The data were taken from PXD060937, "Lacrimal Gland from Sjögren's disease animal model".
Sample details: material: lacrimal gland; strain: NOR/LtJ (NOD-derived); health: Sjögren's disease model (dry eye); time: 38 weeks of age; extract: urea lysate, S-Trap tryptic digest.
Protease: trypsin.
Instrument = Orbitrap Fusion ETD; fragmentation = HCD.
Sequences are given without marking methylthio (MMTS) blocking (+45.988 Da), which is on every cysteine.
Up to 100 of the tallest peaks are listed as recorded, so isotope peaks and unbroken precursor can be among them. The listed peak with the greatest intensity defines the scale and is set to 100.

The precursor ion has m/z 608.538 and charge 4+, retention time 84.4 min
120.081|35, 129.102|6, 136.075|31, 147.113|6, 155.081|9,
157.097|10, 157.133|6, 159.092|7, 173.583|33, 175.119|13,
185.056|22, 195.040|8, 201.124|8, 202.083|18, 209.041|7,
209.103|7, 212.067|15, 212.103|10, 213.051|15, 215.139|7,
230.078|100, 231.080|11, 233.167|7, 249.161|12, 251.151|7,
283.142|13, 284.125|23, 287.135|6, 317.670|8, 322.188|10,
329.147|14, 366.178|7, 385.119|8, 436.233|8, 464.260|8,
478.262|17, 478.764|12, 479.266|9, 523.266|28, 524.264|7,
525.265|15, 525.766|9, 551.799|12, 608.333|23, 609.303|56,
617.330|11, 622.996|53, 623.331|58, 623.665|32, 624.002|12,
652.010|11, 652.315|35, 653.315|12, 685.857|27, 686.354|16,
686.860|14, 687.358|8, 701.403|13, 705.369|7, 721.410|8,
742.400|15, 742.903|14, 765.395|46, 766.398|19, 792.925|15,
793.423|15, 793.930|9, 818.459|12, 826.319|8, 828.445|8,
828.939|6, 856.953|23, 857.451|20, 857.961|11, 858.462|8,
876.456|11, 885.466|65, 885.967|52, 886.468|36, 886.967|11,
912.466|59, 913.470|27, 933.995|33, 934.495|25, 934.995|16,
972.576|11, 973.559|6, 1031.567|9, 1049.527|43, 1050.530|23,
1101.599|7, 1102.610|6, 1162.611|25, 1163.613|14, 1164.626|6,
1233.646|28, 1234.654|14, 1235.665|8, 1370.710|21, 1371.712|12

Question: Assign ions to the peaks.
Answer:
| m/z | ion |
|---|---|
| 175.119 | y_1 +R |
| 322.188 | y_2 +F |
| 436.233 | y_4 +GG |
| 523.266 | y_5 +S |
| 652.315 | y_6 +E |
| 765.395 | y_7 +L |
| 912.466 | y_8 +F |
| 1049.527 | y_9 +H |
| 525.265 | y_9^2+ |
| 1162.611 | y_10 +L |
| 1233.646 | y_11 +A |
| 617.330 | y_11^2+ |
| 1370.710 | y_12 +H |
| 685.857 | y_12^2+ |
| 742.400 | y_13^2+ +I |
| 792.925 | y_14^2+ +T |
| 828.445 | y_15^2+ +A |
| 856.953 | y_16^2+ +G |
| 885.466 | y_17^2+ +G |
| 933.995 | y_18^2+ +P |
| 622.996 | y_18^3+ |
| 652.010 | y_19^3+ +S |
| 230.078 | b_2 +DN |
| 329.147 | b_3 +V |
| 876.456 | y_17-H2O^2+ |
| 212.067 | b_2-H2O |
| 213.051 | b_2-NH3 |
| 202.083 | a_2 |
| 155.081 | int PG |
| 209.103 | int HA |
| 212.103 | int PGG |
| 215.139 | int TI |
| 251.151 | int IH |
| 283.142 | int PGGA |
| 287.135 | int GGAT |
| 120.081 | imm(F) |
| 231.080 | b_2 isotope |
| 525.766 | y_9^2+ isotope |
| 623.331 | y_18^3+ isotope |
| 623.665 | y_18^3+ 2nd isotope |
| 624.002 | y_18^3+ 3rd isotope |
| 653.315 | y_6 isotope |
| 686.354 | y_12^2+ isotope |
| 686.860 | y_12^2+ 2nd isotope |
| 687.358 | y_12^2+ 3rd isotope |
| 742.903 | y_13^2+ isotope |
| 766.398 | y_7 isotope |
| 793.423 | y_14^2+ isotope |
| 793.930 | y_14^2+ 2nd isotope |
| 857.451 | y_16^2+ isotope |
| 885.967 | y_17^2+ isotope |
| 886.468 | y_17^2+ 2nd isotope |
| 886.967 | y_17^2+ 3rd isotope |
| 913.470 | y_8 isotope |
| 934.495 | y_18^2+ isotope |
| 934.995 | y_18^2+ 2nd isotope |
| 1050.530 | y_9 isotope |
| 1163.613 | y_10 isotope |
| 1164.626 | y_10 2nd isotope |
| 1234.654 | y_11 isotope |
| 1235.665 | y_11 2nd isotope |
| 1371.712 | y_12 isotope |

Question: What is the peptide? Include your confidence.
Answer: DNVCSPGGATIHALHFLESGGFR
Reliability: confident
Could also be: none

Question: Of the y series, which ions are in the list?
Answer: y1, y2, y4, y5, y6, y7, y8, y9, y10, y11, y12, y13, y14, y15, y16, y17, y18 and y19.

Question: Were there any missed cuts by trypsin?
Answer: No, none.

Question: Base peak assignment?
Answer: m/z 230.078 corresponds to b_2, i.e. the first 2 residues (DN), charge 1+.

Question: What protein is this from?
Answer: Pyrroline-5-carboxylate reductase 2 (Pycr2, Q922Q4), residues 229 to 251.